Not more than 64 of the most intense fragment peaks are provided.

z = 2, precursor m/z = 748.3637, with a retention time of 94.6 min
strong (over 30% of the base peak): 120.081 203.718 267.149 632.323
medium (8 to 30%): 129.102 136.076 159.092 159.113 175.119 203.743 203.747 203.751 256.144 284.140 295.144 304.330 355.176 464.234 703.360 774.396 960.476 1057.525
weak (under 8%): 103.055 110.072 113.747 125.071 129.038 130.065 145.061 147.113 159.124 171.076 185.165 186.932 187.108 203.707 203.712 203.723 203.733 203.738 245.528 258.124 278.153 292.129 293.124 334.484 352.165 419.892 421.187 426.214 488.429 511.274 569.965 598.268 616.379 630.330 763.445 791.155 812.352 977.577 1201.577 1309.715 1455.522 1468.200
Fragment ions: immonium F 120.081, y1-H2O 129.102, int(GS) 145.061, y1 147.113, immonium W 159.092, int(PW-CO) 256.144, int(WA) 258.124, a2 267.149, y2 278.153, int(PW) 284.140, int(FGS) 292.129, b2 295.144, b3 352.165, int(PWA) 355.176, b4-H2O 421.187, int(PWAA) 426.214, y3 464.234, y5 632.323, y6 703.360, y7 774.396, y8 960.476, y9 1057.525, y11 1201.577
Leading candidate: FFGSPWAAPAWMK (prob. 99%)
Modified residues: none; Molecular formula: C75H98N16O15S; Precursor error: +0.7 ppm; Bonds covered: 10 of 12; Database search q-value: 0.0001; Measured neutral mass: 1494.713 Da; Residues whose order the peaks leave open: P9-A10

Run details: Enzyme: trypsin. The data come from Q Exactive.